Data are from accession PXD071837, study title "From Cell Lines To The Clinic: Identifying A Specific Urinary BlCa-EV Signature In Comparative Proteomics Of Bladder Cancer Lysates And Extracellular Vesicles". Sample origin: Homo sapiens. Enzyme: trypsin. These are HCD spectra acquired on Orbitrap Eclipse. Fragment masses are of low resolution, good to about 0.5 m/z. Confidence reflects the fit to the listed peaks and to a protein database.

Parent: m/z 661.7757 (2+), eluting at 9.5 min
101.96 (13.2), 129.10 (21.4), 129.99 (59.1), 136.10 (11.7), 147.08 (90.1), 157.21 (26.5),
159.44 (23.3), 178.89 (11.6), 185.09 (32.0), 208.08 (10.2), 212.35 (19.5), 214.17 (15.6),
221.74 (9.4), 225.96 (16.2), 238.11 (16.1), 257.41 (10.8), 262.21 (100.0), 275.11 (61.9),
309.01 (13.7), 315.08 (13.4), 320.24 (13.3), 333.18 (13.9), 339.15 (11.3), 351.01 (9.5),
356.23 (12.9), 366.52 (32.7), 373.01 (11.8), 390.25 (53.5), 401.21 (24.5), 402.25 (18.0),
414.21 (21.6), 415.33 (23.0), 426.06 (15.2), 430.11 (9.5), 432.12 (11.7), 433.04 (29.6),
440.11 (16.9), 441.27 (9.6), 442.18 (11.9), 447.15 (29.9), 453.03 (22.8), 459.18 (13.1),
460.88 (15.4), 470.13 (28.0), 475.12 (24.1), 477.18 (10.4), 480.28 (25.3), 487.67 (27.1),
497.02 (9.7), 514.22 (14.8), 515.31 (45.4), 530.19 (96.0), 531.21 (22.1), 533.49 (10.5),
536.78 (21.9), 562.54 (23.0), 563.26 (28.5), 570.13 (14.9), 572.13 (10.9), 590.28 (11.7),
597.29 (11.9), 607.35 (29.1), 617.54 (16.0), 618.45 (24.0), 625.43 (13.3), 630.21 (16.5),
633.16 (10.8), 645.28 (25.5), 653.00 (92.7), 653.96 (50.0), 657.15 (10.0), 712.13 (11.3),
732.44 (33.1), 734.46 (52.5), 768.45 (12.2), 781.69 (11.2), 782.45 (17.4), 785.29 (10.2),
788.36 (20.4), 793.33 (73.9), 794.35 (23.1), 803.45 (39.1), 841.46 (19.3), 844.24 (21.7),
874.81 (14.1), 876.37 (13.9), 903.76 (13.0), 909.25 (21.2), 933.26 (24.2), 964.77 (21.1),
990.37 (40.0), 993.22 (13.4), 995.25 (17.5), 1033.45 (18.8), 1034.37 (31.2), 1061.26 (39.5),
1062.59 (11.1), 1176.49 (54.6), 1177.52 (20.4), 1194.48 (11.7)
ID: REEDWC[+57.0215]GGADK (near certain)
PTMs: carbamidomethylation on C6
Molecular formula: C53H79N17O21S
Theoretical neutral mass: 1321.5357 Da
Mass error: +0.9 ppm
Explained intensity: 35%
Precursor neutral mass: 1321.537 Da
Stretches of unproven order: R1-E3
Fragment ions: 262.21 [y(2)], 530.19 [b(4)], 653.00 [parent-H2O++], 147.08 [y(1)], 793.33 [y(7)], 1176.49 [b(10)], 390.25 [y(4)], 990.37 [b(8)], 1061.26 [b(9)], 447.15 [y(5)], 607.35 [y(6)], 933.26 [b(7)], 794.35 [y(7) isotope], 415.33 [b(3)], 531.21 [b(4) isotope], 129.10 [a(1) or y(1)-H2O], 1177.52 [b(10) isotope], 333.18 [y(3)], 876.37 [b(6)]